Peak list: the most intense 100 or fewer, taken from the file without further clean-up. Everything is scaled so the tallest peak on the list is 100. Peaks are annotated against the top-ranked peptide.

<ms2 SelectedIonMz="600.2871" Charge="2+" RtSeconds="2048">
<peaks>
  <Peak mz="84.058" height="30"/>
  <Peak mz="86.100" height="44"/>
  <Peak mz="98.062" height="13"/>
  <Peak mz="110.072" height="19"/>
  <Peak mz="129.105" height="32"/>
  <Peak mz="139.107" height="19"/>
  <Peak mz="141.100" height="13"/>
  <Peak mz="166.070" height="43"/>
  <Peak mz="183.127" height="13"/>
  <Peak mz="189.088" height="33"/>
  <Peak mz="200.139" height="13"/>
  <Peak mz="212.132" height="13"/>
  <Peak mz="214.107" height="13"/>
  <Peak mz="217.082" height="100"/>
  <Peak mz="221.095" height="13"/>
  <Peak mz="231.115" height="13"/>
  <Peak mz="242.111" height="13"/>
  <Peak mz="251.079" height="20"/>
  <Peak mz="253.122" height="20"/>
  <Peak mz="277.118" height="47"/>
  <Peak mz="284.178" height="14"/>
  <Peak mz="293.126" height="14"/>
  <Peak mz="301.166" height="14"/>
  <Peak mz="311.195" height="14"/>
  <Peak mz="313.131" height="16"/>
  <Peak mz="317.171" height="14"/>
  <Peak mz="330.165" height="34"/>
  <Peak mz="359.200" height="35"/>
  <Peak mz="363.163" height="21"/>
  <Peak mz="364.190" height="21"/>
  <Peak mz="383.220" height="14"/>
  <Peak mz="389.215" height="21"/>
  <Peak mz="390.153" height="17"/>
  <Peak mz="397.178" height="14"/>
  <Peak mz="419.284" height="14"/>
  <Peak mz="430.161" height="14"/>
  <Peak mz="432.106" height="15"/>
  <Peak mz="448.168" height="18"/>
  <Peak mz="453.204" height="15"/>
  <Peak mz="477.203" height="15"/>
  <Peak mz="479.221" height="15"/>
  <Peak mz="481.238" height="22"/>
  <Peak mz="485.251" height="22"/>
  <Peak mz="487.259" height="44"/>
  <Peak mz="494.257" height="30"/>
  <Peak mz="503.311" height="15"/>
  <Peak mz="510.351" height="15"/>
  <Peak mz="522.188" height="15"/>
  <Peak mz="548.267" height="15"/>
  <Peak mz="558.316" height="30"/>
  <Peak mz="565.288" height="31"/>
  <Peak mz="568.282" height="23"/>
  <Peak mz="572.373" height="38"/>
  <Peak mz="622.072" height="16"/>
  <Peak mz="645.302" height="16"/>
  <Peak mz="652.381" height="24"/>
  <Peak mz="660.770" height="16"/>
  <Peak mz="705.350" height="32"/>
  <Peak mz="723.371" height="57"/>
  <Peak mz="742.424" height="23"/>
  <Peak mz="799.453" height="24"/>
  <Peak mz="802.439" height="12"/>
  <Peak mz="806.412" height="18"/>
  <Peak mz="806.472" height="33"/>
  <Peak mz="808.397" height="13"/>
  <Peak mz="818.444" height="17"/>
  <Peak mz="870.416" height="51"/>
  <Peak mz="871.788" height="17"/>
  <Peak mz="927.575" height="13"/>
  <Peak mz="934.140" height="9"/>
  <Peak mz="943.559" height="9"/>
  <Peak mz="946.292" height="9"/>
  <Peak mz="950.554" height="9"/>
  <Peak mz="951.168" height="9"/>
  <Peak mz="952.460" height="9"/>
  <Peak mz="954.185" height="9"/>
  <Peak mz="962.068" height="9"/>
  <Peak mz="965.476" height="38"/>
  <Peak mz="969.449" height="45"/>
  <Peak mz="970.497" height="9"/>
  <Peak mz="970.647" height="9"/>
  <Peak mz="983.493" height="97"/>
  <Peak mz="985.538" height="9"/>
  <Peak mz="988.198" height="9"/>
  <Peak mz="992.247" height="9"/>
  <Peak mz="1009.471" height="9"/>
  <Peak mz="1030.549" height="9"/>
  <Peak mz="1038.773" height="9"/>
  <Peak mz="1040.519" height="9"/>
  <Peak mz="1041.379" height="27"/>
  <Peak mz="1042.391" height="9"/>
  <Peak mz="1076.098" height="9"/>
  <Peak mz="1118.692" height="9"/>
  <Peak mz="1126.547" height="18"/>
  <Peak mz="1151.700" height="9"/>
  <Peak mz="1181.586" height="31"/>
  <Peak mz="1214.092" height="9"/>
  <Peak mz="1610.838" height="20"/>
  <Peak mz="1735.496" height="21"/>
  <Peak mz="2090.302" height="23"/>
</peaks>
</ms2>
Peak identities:
a2	189.088
b2	217.082
y2-H2O	277.118
b3	330.165
b4	477.203
y4	494.257
y5-NH3	548.267
y5	565.288
precursor-CH4SO^2+	568.282
y7-H2O	705.350
y7	723.371
y8	870.416
y9-H2O	965.476
y9	983.493
Putative IDs: {"SEIM[Oxidation]ASAAKEF": "99%"}
Monoisotopic mass: 1198.5540 Da
Share of listed intensity explained: 29%
Cleavages seen: 5 of 10
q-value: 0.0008
Order taken from the database: S1-E2, A5-S6, A8-F11

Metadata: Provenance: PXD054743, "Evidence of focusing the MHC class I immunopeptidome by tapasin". Organism of origin: Homo sapiens. Proteolytic digestion was not part of the sample preparation. The spectra were recorded on TripleTOF 5600.